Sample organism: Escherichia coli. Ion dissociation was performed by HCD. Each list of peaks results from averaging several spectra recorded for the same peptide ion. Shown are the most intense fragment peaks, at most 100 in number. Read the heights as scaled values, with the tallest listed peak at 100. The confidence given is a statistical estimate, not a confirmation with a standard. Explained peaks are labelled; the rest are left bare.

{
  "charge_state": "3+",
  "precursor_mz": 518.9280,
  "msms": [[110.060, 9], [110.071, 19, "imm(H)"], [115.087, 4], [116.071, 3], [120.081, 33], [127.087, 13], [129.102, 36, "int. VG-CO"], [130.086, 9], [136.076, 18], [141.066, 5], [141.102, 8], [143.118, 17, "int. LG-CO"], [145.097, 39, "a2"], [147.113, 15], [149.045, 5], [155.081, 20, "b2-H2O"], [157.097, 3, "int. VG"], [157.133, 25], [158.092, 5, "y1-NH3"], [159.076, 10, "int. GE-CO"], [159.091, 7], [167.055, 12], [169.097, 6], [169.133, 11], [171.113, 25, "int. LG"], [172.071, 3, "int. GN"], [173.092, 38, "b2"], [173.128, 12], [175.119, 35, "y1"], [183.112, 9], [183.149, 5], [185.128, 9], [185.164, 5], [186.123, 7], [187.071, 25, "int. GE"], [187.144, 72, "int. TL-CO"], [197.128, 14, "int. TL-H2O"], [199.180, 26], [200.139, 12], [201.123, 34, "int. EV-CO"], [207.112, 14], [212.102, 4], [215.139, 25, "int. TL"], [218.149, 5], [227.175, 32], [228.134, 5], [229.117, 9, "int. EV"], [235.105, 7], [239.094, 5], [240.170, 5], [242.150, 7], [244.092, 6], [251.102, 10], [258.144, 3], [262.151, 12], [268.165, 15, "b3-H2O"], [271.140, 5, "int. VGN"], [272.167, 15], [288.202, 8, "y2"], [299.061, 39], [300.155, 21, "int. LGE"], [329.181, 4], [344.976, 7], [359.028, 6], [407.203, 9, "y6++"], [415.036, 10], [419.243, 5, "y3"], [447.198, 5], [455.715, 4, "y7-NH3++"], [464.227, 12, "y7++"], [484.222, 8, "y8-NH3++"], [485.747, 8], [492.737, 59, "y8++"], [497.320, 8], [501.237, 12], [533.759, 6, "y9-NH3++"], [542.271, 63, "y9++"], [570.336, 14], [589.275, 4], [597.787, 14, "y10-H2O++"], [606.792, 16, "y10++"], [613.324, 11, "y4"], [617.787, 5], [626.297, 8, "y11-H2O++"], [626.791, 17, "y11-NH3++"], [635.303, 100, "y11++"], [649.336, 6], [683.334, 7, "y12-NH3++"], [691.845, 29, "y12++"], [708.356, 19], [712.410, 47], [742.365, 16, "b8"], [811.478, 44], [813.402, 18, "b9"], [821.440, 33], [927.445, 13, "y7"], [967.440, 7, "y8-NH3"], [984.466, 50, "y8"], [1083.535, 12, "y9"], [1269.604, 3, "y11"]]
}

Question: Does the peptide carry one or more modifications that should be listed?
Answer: Yes, report carbamidomethylation on H11.

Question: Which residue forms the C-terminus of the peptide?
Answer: R, arginine.

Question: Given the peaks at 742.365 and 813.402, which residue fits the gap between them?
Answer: The step is 71.037; alanine (A) has residue mass 71.037 and matches it.

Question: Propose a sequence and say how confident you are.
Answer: ATLGEVGNAEH[+57.0215]MLR
Certainty: 0.90
Also possible: ATLGEVGNAEHM[+57.0215]LR - 0.10

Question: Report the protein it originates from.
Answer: Large ribosomal subunit protein uL2 (rplB, P60422), residues 190 to 203.

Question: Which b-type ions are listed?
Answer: b2, b8 and b9.

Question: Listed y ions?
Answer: y1, y2, y3, y4, y6, y7, y8, y9, y10, y11 and y12.

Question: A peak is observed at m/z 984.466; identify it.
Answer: The ion y8 gives the peak at m/z 984.466; it corresponds to the last 8 residues (GNAEHMLR), charge 1+.